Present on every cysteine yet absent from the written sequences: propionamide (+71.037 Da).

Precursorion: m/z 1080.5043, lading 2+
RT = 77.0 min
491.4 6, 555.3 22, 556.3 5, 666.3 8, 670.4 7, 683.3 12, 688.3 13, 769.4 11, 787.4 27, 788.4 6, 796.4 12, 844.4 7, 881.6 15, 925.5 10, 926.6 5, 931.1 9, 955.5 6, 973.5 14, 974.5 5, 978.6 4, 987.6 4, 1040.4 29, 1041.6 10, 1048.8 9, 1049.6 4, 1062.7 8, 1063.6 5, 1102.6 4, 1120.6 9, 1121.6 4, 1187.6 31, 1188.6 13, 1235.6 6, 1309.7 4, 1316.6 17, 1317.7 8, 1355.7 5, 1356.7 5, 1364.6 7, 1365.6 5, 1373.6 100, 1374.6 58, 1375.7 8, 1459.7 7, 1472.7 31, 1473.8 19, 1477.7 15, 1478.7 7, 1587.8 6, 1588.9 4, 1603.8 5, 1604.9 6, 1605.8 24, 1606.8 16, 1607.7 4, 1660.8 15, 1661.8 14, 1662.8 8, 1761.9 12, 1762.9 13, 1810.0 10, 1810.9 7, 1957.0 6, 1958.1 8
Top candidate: ADLVTGMVGEFDELQGFM(+15.99)GK [0.99]
Formula: C94H146N22O32S2 | Calculated mass: 2158.9915 Da | Intensity explained: 92% | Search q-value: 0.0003 | Order not fixed by the main ion series: A1-D2, M18-K20
Assignments:
491.4 6 "n/a", 555.3 22 "y_5", 556.3 5 "y_5 M+1", 666.3 8 "y_6-NH3", 670.4 7 "b_7-H2O", 683.3 12 "y_6", 688.3 13 "b_7", 769.4 11 "b_8-H2O", 787.4 27 "b_8", 788.4 6 "b_8 M+1", 796.4 12 "y_7", 844.4 7 "b_9", 881.6 15 "y_16++", 925.5 10 "y_8", 926.6 5 "y_8 M+1", 931.1 9 "y_17++", 955.5 6 "b_10-H2O", 973.5 14 "b_10", 974.5 5 "b_10 M+1", 978.6 4 "y_18-H2O++", 987.6 4 "y_18++", 1040.4 29 "y_9", 1041.6 10 "y_9 M+1", 1048.8 9 "n/a", 1049.6 4 "n/a", 1062.7 8 "n/a", 1063.6 5 "n/a", 1102.6 4 "b_11-H2O", 1120.6 9 "b_11", 1121.6 4 "b_11 M+1", 1187.6 31 "y_10", 1188.6 13 "y_10 M+1", 1235.6 6 "b_12", 1309.7 4 "n/a", 1316.6 17 "y_11", 1317.7 8 "y_11 M+1", 1355.7 5 "y_12-H2O", 1356.7 5 "y_12-NH3", 1364.6 7 "b_13", 1365.6 5 "b_13 M+1", 1373.6 100 "y_12", 1374.6 58 "y_12 M+1", 1375.7 8 "n/a", 1459.7 7 "b_14-H2O", 1472.7 31 "y_13", 1473.8 19 "y_13 M+1", 1477.7 15 "b_14", 1478.7 7 "b_14 M+1", 1587.8 6 "b_15-H2O", 1588.9 4 "n/a", 1603.8 5 "y_14", 1604.9 6 "y_14 M+1", 1605.8 24 "b_15", 1606.8 16 "b_15 M+1", 1607.7 4 "n/a", 1660.8 15 "y_15", 1661.8 14 "y_15 M+1", 1662.8 8 "b_16", 1761.9 12 "y_16", 1762.9 13 "y_16 M+1", 1810.0 10 "b_17", 1810.9 7 "b_17 M+1", 1957.0 6 "n/a", 1958.1 8 "n/a"

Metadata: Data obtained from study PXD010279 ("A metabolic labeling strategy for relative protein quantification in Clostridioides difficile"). Source organism: Clostridioides difficile 630. Sample details: strain: 630Δerm; material: cells; extract: cytosolic protein fraction; medium: brain heart infusion (BHI) complex medium; time: late exponential phase; internal standard: 15N-labelled cells grown on 15N-CDCM. Digestion protease: trypsin. Which instrument and fragmentation? LTQ Orbitrap Velos and CID. Fragment masses are of low resolution, good to about 0.5 m/z.